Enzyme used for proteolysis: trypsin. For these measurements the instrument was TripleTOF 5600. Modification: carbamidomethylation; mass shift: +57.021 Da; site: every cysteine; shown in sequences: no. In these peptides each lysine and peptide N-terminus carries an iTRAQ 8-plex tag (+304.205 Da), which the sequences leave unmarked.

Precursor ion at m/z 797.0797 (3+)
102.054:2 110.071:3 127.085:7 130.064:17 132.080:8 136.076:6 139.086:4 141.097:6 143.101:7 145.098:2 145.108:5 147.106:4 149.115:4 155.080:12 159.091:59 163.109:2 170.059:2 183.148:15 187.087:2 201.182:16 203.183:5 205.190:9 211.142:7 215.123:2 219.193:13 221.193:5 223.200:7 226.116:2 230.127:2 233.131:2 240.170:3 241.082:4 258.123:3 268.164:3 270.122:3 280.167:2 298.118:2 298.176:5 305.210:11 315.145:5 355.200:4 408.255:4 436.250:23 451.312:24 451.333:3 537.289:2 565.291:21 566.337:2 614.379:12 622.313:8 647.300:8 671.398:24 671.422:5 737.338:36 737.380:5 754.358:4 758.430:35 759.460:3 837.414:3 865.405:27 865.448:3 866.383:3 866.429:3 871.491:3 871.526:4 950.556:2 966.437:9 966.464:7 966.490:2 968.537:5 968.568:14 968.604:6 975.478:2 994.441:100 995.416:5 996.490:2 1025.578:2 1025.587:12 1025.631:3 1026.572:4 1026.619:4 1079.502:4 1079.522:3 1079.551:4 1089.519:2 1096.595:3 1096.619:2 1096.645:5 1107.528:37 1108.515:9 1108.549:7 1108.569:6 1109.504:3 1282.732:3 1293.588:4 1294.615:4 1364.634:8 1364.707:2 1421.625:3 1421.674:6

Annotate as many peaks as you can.
451.312 → y1 +K
614.379 → y2 +Y
671.398 → y3 +G
758.430 → y4 +S
871.526 → y5 +L
968.568 → y6 +P
1025.587 → y7 +G
1096.619 → y8 +A
436.250 → b1 +M
565.291 → b2 +E
622.313 → b3 +G
737.338 → b4 +D
865.405 → b5 +Q
994.441 → b6 +E
1107.528 → b7 +I
1293.588 → b8 +W
1364.634 → b9 +A
1421.674 → b10 +G
950.556 → y6-H2O
1089.519 → b7-H2O
408.255 → a1
537.289 → a2
1079.522 → a7
127.085 → int. GP-CO
155.080 → int. GP
183.148 → int. PL-CO
211.142 → int. PL
226.116 → int. AGP
230.127 → int. WA-CO
258.123 → int. WA
268.164 → int. GPL
298.176 → int. PLS
315.145 → int. WAG
102.054 → E immonium
136.076 → Y immonium
159.091 → W immonium
305.210 → cleaved tag

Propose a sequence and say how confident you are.
MEGDQEIWAGPLSGYK, 99%